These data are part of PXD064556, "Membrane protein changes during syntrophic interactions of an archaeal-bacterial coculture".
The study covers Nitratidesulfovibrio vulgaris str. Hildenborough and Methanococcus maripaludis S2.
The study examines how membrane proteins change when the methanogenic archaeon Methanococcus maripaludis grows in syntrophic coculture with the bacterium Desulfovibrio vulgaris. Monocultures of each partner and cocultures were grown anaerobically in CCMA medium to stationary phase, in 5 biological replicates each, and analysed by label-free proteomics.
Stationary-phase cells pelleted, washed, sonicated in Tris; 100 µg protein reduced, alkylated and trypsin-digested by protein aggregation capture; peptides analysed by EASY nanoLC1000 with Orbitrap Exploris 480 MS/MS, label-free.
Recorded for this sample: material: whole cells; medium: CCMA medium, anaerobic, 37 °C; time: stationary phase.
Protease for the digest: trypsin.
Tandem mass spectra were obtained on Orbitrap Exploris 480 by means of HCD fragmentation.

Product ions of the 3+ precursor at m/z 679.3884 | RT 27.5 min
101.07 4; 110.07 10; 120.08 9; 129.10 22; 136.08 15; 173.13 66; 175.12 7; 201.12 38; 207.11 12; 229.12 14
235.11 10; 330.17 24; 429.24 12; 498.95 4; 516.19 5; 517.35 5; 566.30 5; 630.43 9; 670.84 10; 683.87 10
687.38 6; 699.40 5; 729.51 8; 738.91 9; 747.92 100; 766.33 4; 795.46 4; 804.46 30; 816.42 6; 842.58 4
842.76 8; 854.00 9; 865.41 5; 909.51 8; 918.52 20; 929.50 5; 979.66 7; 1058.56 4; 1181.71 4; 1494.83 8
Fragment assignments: 110.07 [imm H] | 129.10 [y1-H2O] | 173.13 [a2] | 201.12 [b2] | 229.12 [int VE] | 330.17 [b3] | 429.24 [b4] | 516.19 [int PTDSD] | 517.35 [y4] | 630.43 [y5] | 699.40 [y12++] | 729.51 [y6] | 738.91 [y13-H2O++] | 747.92 [y13++] | 795.46 [y14-H2O++] | 804.46 [y14++] | 842.58 [y7] | 854.00 [y15++] | 909.51 [y16-H2O++] | 918.52 [y16++] | 1181.71 [y10] | 1494.83 [y13]
Candidates:
#1 TVEVLPTDSDHLVLTIRK [0.99]
Modifications: none; Formula: C90H154N24O29; Precursor error: +5.9 ppm; Explained intensity: 76%; Backbone bonds with an ion: 10 of 17; Protein's organism: Nitratidesulfovibrio vulgaris; Neutral mass: 2035.143 Da; Order not fixed by the main ion series: T1-V2, T7-D8, S9-H11, T15-K18